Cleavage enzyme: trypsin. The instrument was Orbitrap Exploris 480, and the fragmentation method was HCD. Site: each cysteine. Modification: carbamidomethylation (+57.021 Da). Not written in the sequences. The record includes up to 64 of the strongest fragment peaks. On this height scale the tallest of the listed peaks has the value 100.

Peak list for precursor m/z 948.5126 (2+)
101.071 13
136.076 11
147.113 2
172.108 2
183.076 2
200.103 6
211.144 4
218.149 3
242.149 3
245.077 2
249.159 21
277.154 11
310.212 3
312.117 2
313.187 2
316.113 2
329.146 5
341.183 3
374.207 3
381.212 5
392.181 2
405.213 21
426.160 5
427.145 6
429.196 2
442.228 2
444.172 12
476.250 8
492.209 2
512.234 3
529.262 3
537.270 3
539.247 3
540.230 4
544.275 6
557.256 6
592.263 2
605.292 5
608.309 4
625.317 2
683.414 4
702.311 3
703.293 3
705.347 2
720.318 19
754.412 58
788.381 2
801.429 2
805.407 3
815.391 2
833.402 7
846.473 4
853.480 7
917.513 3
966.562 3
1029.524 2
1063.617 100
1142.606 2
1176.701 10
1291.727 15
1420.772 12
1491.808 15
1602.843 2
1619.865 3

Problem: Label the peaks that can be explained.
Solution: 101.071 imm Q | 136.076 imm Y | 147.113 y1 | 172.108 internal QA-CO | 200.103 internal QA | 211.144 internal IP | 218.149 y2 | 242.149 internal IQ | 245.077 internal ED | 249.159 a2 | 277.154 b2 | 310.212 internal PLV | 313.187 internal IQA | 316.113 internal AED | 329.146 internal QAE | 374.207 internal PLY | 381.212 y3 | 405.213 b3 | 429.196 internal AEDI | 442.228 internal IQAE | 444.172 internal QAED | 476.250 b4 | 537.270 internal PLYY | 544.275 y4 | 605.292 b5 | 608.309 internal PLYYA | 683.414 internal PLVPLY | 702.311 b6-H2O | 703.293 b6-NH3 | 720.318 b6 | 754.412 y6 | 801.429 y14-H2O^2+ | 805.407 a7 | 815.391 b7-H2O | 833.402 b7 | 853.480 y7 | 966.562 y8 | 1063.617 y9 | 1142.606 b10 | 1176.701 y10 | 1291.727 y11 | 1420.772 y12 | 1491.808 y13 | 1602.843 y14-NH3 | 1619.865 y14

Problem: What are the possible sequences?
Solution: YIQAEDIPLVPLYYAK [99%]

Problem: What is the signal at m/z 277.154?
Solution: It is b2 at m/z 277.154: the first 2 residues (YI), charge 1+.

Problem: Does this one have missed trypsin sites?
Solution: Zero missed sites.

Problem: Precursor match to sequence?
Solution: We calculate m/z 948.5113, so the error is +1.4 ppm.

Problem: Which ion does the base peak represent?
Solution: The peak at m/z 1063.617 belongs to y9, i.e. the last 9 residues (PLVPLYYAK), charge 1+.